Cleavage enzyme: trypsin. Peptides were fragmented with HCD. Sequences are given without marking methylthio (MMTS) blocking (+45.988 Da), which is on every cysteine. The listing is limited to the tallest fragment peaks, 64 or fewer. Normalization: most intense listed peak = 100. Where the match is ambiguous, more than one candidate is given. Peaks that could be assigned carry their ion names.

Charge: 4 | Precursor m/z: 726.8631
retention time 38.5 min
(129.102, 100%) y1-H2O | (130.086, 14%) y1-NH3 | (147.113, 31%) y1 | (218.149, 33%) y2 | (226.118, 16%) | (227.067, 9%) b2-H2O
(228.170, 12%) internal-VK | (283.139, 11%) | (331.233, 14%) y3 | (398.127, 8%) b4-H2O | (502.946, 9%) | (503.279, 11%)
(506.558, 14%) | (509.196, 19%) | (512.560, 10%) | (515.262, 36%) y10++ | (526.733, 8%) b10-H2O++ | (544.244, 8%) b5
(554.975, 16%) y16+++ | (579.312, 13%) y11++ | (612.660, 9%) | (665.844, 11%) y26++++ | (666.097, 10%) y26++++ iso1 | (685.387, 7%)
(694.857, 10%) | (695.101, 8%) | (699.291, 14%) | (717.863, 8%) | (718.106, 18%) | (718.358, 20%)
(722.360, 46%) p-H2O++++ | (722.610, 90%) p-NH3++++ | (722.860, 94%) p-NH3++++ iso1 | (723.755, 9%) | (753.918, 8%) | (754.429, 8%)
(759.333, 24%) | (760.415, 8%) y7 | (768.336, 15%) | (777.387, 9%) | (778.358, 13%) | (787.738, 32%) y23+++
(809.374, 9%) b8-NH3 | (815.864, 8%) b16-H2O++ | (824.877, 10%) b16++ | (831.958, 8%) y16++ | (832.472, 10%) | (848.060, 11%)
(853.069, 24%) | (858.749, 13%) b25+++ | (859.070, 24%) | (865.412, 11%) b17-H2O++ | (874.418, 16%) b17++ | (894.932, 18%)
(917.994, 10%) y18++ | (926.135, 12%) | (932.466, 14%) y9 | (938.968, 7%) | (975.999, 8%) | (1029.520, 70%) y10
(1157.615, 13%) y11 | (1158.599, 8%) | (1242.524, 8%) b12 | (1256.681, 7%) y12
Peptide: EDGNKPGKEDGN[+0.9840]GIHVVKPGDTVNDIAK
Est. probability: 70%
Close rivals: EDGN[+0.9840]KPGKEDGNGIHVVKPGDTVNDIAK, 5%
The doubt is over which residue is modified.
Observed mass: 2903.423 Da